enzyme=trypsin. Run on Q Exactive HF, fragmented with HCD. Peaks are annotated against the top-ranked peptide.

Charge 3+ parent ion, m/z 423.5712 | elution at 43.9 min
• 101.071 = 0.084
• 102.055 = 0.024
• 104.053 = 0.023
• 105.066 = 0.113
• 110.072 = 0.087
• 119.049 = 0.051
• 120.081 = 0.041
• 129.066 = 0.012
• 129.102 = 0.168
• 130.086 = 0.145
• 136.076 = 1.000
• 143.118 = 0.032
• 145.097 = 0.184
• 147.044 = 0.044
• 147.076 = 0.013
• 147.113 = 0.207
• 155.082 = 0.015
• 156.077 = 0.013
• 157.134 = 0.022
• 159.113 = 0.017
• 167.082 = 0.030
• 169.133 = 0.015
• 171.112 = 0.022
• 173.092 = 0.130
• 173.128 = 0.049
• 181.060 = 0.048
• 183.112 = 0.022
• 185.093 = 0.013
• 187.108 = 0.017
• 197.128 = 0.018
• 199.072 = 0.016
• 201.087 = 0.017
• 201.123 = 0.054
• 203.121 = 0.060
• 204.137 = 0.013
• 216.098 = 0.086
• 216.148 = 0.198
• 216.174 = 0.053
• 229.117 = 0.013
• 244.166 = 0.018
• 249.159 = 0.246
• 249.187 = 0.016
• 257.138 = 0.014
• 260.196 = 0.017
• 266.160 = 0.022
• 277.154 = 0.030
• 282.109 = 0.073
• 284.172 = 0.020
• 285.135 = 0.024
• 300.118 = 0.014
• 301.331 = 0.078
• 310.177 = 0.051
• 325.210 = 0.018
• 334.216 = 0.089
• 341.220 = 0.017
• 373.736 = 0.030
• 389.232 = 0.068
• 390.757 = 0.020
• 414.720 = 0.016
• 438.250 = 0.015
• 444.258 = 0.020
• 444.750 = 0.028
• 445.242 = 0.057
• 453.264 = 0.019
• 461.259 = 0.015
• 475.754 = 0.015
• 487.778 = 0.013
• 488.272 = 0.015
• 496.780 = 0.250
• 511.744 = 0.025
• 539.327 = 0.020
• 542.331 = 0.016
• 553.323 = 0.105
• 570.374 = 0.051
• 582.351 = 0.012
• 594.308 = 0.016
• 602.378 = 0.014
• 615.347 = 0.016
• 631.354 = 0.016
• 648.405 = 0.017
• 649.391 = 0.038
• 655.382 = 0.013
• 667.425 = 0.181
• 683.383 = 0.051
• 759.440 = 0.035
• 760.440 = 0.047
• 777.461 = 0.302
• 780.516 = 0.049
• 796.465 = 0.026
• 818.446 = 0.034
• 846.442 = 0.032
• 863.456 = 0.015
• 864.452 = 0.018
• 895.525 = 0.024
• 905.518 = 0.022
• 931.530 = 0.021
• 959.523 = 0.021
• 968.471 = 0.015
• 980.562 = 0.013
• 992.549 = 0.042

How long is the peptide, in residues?
10 residues in total.

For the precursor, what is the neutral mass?
1267.692 Da, the result of (m/z minus 1.00728) times 3.

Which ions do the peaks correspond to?
147.113 y1 +K | 310.177 y2 +Y | 777.461 y6 | 389.232 y6^2+ | 905.518 y7 +Q | 453.264 y7^2+ | 992.549 y8 +S | 496.780 y8^2+ | 553.323 y9^2+ +L | 277.154 b2 +YL | 959.523 b8 | 129.102 y1-18 | 130.086 y1-17 | 147.076 y2-17^2+ | 759.440 y6-18 | 760.440 y6-17 | 444.258 y7-18^2+ | 444.750 y7-17^2+ | 487.778 y8-18^2+ | 488.272 y8-17^2+ | 249.159 a2 | 931.530 a8 | 173.128 int(LS-28) | 183.112 int(LS-18) | 201.123 int(LS) | 216.098 int(SQ) | 631.354 int(PRLTY) | 101.071 immonium Q | 136.076 immonium Y

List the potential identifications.
YLSQPRLTYK
Certainty: confident

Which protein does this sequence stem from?
V-type proton ATPase subunit B, brain isoform (Atp6v1b2, P62814), residues 39 to 48.

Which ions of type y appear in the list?
y1, y2, y6, y7, y8 and y9.